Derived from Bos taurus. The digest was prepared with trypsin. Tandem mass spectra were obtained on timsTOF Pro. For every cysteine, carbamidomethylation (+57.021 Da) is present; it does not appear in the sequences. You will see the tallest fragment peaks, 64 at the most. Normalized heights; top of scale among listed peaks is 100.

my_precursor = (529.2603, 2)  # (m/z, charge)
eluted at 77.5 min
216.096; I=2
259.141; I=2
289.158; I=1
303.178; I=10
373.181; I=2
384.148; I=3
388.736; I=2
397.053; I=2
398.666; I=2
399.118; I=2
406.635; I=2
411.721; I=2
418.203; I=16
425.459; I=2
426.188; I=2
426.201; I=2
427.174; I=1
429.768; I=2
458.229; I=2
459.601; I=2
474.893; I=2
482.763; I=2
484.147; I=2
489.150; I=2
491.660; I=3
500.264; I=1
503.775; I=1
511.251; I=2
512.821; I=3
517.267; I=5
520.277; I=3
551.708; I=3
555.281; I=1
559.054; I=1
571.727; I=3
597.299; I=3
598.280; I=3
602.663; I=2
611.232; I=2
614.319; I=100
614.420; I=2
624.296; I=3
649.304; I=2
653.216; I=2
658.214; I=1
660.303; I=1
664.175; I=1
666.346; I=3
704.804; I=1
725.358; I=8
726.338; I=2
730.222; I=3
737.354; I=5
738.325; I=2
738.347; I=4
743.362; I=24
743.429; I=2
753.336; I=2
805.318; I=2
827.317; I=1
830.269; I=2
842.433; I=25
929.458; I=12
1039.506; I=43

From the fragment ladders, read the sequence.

At charge 2+, a precursor m/z of 529.2603 gives a neutral mass of 1056.506 Da.

From the C-terminus, the y series, with water plus one proton (19.018) as its origin:
y2 303.178: +284.160 = a mass that would fit Q + R
y3 418.203: +115.025 = D
y4 517.267: +99.064 = V
y5 614.319: +97.052 = P
y6 743.362: +129.043 = E
y7 842.433: +99.071 = V
y8 929.458: +87.025 = S
From the last y ion to the intact peptide (MH+): 128.06 = Q

These singly charged ions give only part of the sequence: QSVEPVD(284.160 Da).

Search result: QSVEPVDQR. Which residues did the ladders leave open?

284.160 = QR (calculated 284.160)
Peptide mass: 1056.520 Da (calculated).

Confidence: 99%
What each peak is: y2 (303.18), y3 (418.20), y4 (517.27), y4^2 (259.14), y5 (614.32), y6 (743.36), y7 (842.43), y8 (929.46), b2 (216.10), y5-NH3 (597.30), y6-H2O (725.36), y6-NH3 (726.34), b4-H2O (426.20), b4-NH3 (427.17), b7-H2O (737.35), b7-NH3 (738.33)